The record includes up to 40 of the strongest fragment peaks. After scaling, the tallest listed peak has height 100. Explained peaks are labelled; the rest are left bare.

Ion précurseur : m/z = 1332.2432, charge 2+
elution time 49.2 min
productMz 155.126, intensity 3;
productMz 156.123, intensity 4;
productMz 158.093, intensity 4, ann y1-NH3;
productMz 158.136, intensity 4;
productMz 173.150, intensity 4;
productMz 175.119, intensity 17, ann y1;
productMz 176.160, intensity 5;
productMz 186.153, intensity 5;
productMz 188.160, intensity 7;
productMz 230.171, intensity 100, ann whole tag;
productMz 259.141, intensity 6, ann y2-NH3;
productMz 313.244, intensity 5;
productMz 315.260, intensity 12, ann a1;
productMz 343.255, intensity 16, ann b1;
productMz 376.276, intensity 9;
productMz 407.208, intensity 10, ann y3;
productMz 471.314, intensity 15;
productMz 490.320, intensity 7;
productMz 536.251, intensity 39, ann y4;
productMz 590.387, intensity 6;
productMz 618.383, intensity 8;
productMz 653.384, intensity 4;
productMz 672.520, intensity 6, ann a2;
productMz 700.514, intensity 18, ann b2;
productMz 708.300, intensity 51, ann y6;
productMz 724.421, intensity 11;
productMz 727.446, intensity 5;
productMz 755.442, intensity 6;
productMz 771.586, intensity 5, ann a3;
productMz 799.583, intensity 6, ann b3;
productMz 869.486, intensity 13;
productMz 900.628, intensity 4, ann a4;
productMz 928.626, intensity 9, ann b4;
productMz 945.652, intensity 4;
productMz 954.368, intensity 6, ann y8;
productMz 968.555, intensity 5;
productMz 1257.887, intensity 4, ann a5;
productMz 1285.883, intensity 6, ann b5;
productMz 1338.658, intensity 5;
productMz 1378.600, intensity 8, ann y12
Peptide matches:
- [+229.1629]-IK[+229.1629]VEK[+229.1629]PVVEMDGDEMTR (99%)
Modified residues: a TMT 6/10/11-plex tag on the N-terminus, a TMT 6/10/11-plex tag on K2 and a TMT 6/10/11-plex tag on K5
Formula: C107[13C]12H202N25[15N]3O35S2
Monoisotopic mass: 2662.4642 Da
Protein match: Isocitrate dehydrogenase [NADP], mitochondrial (Idh2, P54071)

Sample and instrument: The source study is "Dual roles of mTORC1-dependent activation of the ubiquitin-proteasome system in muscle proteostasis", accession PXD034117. Sample from Mus musculus. Experimental condition: material: skeletal muscle. Cleaved with trypsin. Spectra were acquired on Q Exactive HF.